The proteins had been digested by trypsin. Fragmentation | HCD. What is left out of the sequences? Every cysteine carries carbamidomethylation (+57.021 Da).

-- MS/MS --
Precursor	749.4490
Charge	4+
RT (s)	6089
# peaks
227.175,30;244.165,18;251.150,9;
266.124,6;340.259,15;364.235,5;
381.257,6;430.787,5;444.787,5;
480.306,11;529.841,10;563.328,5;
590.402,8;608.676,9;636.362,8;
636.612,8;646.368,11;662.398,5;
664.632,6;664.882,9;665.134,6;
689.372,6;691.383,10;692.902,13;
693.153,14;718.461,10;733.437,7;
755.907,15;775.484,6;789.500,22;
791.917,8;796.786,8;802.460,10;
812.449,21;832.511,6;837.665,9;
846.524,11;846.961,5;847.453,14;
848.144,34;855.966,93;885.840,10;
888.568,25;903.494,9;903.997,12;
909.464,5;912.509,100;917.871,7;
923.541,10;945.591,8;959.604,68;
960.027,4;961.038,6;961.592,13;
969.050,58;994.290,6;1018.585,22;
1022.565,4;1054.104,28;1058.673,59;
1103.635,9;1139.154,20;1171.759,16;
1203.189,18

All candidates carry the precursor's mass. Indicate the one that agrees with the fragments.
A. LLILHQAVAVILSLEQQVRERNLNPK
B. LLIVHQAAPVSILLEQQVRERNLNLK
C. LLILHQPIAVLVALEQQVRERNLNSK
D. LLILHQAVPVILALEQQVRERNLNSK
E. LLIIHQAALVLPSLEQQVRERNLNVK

(A)

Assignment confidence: almost certain, 99%
Ion assignments: 227.18 (b2), 244.17 (y2), 251.15 (internal-LH), 266.12 (internal-HQ), 340.26 (b3), 364.24 (internal-ILH), 444.79 (b8^2+), 480.31 (b9^2+), 529.84 (b10^2+), 563.33 (y9^2+), 590.40 (b5), 608.68 (y15^3+), 646.37 (y16^3+), 664.63 (y23^4+), 664.88 (y23^4+ isotope), 665.13 (y23^4+ 2nd isotope), 691.38 (y11^2+), 692.90 (y24^4+), 693.15 (y24^4+ isotope), 718.46 (b6), 755.91 (y12^2+), 789.50 (b7), 802.46 (y21^3+), 812.45 (y13^2+), 846.96 (y14-H2O^2+), 847.45 (y14-NH3^2+), 848.14 (y22^3+), 855.97 (y14^2+), 885.84 (y23^3+), 888.57 (b8), 904.00 (y15-NH3^2+), 912.51 (y15^2+), 917.87 (b24^3+), 923.54 (y24^3+), 959.60 (b9), 969.05 (y16^2+), 1018.59 (y17^2+), 1054.10 (y18^2+), 1058.67 (b10), 1103.64 (y19^2+), 1139.15 (y20^2+), 1171.76 (b11), 1203.19 (y21^2+)